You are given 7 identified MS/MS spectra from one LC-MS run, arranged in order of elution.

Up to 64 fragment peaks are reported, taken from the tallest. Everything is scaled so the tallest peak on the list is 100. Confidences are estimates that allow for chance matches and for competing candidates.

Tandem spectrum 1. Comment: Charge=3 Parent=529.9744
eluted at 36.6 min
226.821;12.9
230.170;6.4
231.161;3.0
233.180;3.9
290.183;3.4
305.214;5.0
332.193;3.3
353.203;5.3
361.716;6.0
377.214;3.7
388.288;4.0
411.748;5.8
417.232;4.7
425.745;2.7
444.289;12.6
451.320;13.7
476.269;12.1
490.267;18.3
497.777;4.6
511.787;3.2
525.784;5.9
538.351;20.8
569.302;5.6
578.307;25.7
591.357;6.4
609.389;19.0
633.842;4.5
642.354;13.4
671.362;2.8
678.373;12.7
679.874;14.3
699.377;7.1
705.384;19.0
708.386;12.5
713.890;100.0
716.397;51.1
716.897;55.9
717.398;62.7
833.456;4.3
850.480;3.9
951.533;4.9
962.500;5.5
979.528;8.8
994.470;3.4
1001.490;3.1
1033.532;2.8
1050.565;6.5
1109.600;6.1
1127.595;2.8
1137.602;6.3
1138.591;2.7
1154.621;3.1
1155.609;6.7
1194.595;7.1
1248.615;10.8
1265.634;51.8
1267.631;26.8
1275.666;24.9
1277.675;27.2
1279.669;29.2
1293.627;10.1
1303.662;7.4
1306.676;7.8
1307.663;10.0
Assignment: [TMTpro]-RFNQEASK[TMTpro]
P(correct): 0.99
Chemical formula: C57[13C]14H116N16[15N]4O20
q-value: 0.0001
Protein's organism: Bdellovibrio bacteriovorus
Peak labels: [(231.16, "b1^2+"), (305.21, "intact tag"), (353.20, "b3-17^2+"), (361.72, "b3^2+"), (417.23, "b4-17^2+"), (425.75, "b4^2+"), (451.32, "y1"), (490.27, "b5^2+"), (525.78, "b6^2+"), (538.35, "y2"), (569.30, "b7^2+"), (591.36, "b2-17"), (609.39, "y3"), (833.46, "b4-17"), (850.48, "b4"), (951.53, "a5"), (962.50, "b5-17"), (979.53, "b5"), (1033.53, "b6-17"), (1050.57, "b6"), (1109.60, "y7-18"), (1127.60, "y7"), (1137.60, "b7")]

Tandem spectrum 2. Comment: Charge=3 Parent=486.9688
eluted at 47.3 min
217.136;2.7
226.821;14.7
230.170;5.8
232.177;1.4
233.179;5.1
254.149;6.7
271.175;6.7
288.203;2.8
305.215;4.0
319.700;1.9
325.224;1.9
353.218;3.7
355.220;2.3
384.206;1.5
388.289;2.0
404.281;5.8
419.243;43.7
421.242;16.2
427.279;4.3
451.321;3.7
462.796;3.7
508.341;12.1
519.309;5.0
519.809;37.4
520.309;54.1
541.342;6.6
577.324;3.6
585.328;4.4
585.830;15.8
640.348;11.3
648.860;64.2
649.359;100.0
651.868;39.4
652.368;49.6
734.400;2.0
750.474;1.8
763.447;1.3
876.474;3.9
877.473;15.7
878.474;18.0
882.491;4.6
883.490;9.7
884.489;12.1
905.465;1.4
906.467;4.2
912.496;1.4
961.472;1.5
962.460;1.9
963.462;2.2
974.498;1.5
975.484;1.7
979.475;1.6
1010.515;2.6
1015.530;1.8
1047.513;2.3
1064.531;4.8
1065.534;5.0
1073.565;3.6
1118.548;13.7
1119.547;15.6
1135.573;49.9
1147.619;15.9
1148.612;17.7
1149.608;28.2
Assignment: [TMTpro]-VHPAELGK[TMTpro]
P(correct): 0.90
Chemical formula: C54[13C]14H113N13[15N]4O17
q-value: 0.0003
Protein's organism: Bdellovibrio bacteriovorus
Peak labels: [(271.18, "b2^2+"), (305.22, "intact tag"), (319.70, "b3^2+"), (355.22, "b4^2+"), (404.28, "b1"), (451.32, "y1"), (508.34, "y2"), (519.31, "y7-18^2+"), (541.34, "b2"), (750.47, "y4")]

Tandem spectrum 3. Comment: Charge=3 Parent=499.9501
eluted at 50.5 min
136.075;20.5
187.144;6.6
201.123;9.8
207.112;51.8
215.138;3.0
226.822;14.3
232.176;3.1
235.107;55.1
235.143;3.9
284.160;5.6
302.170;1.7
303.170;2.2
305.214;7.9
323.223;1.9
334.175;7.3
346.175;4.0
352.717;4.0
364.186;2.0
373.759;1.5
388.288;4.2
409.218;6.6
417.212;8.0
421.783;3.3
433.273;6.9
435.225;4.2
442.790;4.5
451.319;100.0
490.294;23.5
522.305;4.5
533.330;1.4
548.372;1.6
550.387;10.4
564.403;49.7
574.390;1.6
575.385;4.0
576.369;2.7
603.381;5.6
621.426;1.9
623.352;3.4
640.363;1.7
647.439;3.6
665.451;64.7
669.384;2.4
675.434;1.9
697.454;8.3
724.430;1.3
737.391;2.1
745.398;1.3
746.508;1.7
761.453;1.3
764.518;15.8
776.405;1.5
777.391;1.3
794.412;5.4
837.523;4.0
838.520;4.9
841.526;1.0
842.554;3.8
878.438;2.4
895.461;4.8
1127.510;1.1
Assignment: [TMTpro]-QGITGNTLYAR
P(correct): 0.99
Chemical formula: C59[13C]7H109N17[15N]2O20
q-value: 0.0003
Protein's organism: Bdellovibrio bacteriovorus
Peak labels: [(136.08, "Imm-Y"), (303.17, "y5-18^2+"), (305.21, "intact tag"), (409.22, "y3"), (433.27, "b1"), (490.29, "b2"), (522.31, "y4"), (575.39, "a3"), (603.38, "b3"), (623.35, "y5"), (737.39, "y6"), (761.45, "b5"), (776.41, "y7-18"), (777.39, "y7-17"), (794.41, "y7"), (878.44, "y8-17"), (895.46, "y8")]

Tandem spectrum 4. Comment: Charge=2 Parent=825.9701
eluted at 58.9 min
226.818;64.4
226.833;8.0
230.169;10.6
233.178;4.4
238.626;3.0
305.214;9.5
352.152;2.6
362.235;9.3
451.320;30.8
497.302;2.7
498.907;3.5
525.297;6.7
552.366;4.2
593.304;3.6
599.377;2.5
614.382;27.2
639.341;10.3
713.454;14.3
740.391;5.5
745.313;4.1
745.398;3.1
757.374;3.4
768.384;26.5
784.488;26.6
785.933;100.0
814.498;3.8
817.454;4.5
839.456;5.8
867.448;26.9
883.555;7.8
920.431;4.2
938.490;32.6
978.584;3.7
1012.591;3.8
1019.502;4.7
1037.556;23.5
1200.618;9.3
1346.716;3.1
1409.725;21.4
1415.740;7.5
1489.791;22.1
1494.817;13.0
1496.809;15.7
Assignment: [TMTpro]-GYNEVAVYK[TMTpro]
P(correct): 0.99
Chemical formula: C64[13C]14H121N13[15N]4O21
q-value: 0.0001
Protein's organism: Bdellovibrio bacteriovorus
Peak labels: [(305.21, "intact tag"), (362.24, "b1"), (451.32, "y1"), (497.30, "a2"), (525.30, "b2"), (614.38, "y2"), (639.34, "b3"), (713.45, "y3"), (740.39, "a4"), (768.38, "b4"), (784.49, "y4"), (817.45, "precursor-17^2+"), (839.46, "a5"), (867.45, "b5"), (883.56, "y5"), (938.49, "b6"), (1012.59, "y6"), (1037.56, "b7"), (1200.62, "b8")]

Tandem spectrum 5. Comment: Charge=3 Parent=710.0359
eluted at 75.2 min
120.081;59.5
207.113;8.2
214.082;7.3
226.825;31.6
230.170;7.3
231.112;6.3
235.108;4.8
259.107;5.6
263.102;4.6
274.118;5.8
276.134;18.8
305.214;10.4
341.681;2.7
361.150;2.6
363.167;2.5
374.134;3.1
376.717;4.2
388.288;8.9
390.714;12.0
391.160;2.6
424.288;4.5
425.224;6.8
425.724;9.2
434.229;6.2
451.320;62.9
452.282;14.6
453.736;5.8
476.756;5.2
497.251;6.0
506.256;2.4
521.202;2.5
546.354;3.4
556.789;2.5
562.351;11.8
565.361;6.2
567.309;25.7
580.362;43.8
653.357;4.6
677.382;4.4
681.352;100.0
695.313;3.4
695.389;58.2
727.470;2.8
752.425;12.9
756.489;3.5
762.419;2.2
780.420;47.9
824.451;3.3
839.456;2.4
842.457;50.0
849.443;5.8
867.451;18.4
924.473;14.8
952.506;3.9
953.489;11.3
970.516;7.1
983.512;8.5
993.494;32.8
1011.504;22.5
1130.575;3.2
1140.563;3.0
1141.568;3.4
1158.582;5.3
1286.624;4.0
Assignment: [TMTpro]-FDNVSGSFQFDEK[TMTpro]
P(correct): 0.99
Chemical formula: C84[13C]14H144N18[15N]4O30
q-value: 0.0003
Protein's organism: Bdellovibrio bacteriovorus
Peak labels: [(120.08, "Imm-F"), (207.11, "internal SF-28"), (235.11, "internal SF"), (263.10, "internal FD"), (276.13, "internal FQ"), (305.21, "intact tag"), (363.17, "internal SFQ"), (391.16, "internal QFD"), (424.29, "a1"), (451.32, "y1"), (452.28, "b1"), (476.76, "y5-18^2+"), (562.35, "y2-18"), (567.31, "b2"), (580.36, "y2"), (653.36, "a3"), (677.38, "y3-18"), (681.35, "b3"), (695.39, "y3"), (752.43, "a4"), (780.42, "b4"), (824.45, "y4-18"), (839.46, "a5"), (842.46, "y4"), (849.44, "b5-18"), (867.45, "b5"), (924.47, "b6"), (952.51, "y5-18"), (953.49, "y5-17"), (970.52, "y5"), (983.51, "a7"), (993.49, "b7-18"), (1011.50, "b7"), (1130.58, "a8"), (1140.56, "b8-18"), (1141.57, "b8-18 13C"), (1158.58, "b8"), (1286.62, "b9")]

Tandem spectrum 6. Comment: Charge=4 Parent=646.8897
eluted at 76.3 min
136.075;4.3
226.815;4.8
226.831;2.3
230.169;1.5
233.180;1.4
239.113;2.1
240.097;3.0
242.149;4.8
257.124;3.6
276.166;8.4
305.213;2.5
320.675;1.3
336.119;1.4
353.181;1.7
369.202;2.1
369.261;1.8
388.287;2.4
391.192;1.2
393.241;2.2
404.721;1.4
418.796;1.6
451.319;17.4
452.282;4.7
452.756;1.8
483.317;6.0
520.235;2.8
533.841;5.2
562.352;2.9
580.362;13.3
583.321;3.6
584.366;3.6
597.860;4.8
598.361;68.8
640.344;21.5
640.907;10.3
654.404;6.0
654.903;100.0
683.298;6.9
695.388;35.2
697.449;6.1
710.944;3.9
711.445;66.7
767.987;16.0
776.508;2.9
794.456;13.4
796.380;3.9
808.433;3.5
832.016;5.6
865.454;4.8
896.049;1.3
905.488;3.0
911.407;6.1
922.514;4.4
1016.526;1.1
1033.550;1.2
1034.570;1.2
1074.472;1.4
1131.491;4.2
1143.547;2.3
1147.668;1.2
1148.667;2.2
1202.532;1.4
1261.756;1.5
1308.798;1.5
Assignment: [TMTpro]-K[TMTpro]VETELILQQVDEK[TMTpro]
P(correct): 0.99
Chemical formula: C97[13C]21H201N21[15N]6O35
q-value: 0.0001
Protein's organism: Bdellovibrio bacteriovorus
Peak labels: [(242.15, "internal LQ"), (257.12, "internal QQ"), (305.21, "intact tag"), (369.26, "b1^2+"), (418.80, "b2^2+"), (451.32, "y1"), (452.76, "y5-18^2+"), (483.32, "b3^2+"), (533.84, "b4^2+"), (562.35, "y2-18"), (580.36, "y2"), (598.36, "b5^2+"), (654.90, "b6^2+"), (695.39, "y3"), (711.45, "b7^2+"), (767.99, "b8^2+"), (794.46, "y4"), (832.02, "b9^2+"), (896.05, "b10^2+"), (905.49, "y5-17"), (922.51, "y5"), (1033.55, "y6-17"), (1308.80, "b6")]
Likely interfering peptide: [TMTpro]-FMGPAGYDLYEDTR, charge 3, m/z 646.98; its peaks: y2 276.17, y3 391.19, y4 520.24, b2 583.32, b3 640.34, y5 683.30, y6 796.38, b5 808.43, b6 865.45, y7 911.41, y8 1074.47, y9 1131.49, b8 1143.55, y10 1202.53

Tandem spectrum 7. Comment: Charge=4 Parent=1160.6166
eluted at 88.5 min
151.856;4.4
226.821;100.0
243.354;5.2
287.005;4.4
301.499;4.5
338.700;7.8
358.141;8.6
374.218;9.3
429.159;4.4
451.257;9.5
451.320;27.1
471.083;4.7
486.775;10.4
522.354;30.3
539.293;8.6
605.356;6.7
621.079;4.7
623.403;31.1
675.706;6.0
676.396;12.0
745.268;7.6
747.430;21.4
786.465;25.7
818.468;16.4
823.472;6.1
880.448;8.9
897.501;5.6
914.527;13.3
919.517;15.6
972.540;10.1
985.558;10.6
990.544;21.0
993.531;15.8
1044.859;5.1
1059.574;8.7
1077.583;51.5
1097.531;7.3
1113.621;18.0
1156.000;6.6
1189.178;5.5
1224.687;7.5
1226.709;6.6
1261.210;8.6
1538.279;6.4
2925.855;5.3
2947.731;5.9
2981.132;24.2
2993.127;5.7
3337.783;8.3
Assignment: [TMTpro]-TQAAAATASPMETEESLQAAFDK[TMTpro]DGVLALGAAQYTAK[TMTpro]
P(correct): 0.90
Chemical formula: C184[13C]21H331N45[15N]6O67S
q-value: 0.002
Protein's organism: Bdellovibrio bacteriovorus
Peak labels: [(358.14, "internal PME"), (451.32, "y1"), (522.35, "y2"), (605.36, "b3"), (623.40, "y3"), (676.40, "b4"), (747.43, "b5"), (786.47, "y4"), (818.47, "b6"), (897.50, "y5-17"), (914.53, "y5"), (919.52, "b7"), (972.54, "b8-18"), (985.56, "y6"), (990.54, "b8"), (1059.57, "b9-18"), (1077.58, "b9"), (1113.62, "y8"), (1226.71, "y9")]

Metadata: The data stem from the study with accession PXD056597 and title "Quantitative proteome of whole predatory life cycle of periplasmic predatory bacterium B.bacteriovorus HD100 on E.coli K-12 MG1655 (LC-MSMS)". The biological source of the sample is Bdellovibrio bacteriovorus HD100. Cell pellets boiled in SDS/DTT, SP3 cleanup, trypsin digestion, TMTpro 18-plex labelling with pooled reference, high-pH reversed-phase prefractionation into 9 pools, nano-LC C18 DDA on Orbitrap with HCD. Experimental condition: strain: HD100 and K-12 MG1655; material: cell pellet; genotype: wild type; medium: Ca/HEPES buffer. Proteolysis was carried out with trypsin. Note that the instrument was Orbitrap Fusion Lumos.